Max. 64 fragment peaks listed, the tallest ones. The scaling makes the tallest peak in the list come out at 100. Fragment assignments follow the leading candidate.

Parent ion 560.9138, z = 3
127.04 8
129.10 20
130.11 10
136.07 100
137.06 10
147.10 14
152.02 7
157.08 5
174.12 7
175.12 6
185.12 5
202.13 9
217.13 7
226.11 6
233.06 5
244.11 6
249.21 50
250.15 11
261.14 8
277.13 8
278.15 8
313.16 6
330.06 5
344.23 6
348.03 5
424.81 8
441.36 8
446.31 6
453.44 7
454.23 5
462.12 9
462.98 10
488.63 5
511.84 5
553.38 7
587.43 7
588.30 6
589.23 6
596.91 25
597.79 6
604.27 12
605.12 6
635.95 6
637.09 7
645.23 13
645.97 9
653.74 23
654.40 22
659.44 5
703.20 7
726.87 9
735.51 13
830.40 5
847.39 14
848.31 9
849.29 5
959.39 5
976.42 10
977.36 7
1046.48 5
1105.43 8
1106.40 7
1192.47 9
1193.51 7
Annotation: 147.10: y1 +K, 261.14: y2 +N, 645.97: y10^2+, 277.13: b2 +LY, 129.10: y1-18, 244.11: y2-17, 344.23: y3-98, 604.27: y5-98, 847.39: y7-98, 976.42: y8-98, 1105.43: y9-98, 553.38: y9-98^2+, 1192.47: y10-98, 596.91: y10-98^2+, 653.74: y11-98^2+, 735.51: y12-98^2+, 249.21: a2, 136.07: immonium Y, 848.31: y7-98 13C, 977.36: y8-98 13C, 1106.40: y9-98 13C, 1193.51: y10-98 13C
First choice: LYNSEESRPYT(ph)NK
Probability correct: 90%
Alternatives: LYNSEES(ph)RPYTNK, 10%
Too few site-determining ions to place the modification firmly.
Modified residues: phosphorylation on T11
Molecular formula: C69H106N19O28P
Calculated mass: 1679.7192 Da
Share of listed intensity explained: 55%
Backbone bonds with an ion: 4 of 12
Order not fixed by the main ion series: L1-Y2, S4-T11

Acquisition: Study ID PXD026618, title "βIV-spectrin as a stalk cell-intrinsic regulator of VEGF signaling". The sample originates from Mus musculus. Sample details: material: endothelial cells; extract: phosphopeptide enrichment, TiO2. Tandem mass spectra were obtained on Orbitrap Fusion Lumos. Fragment m/z values are accurate only to about 0.5.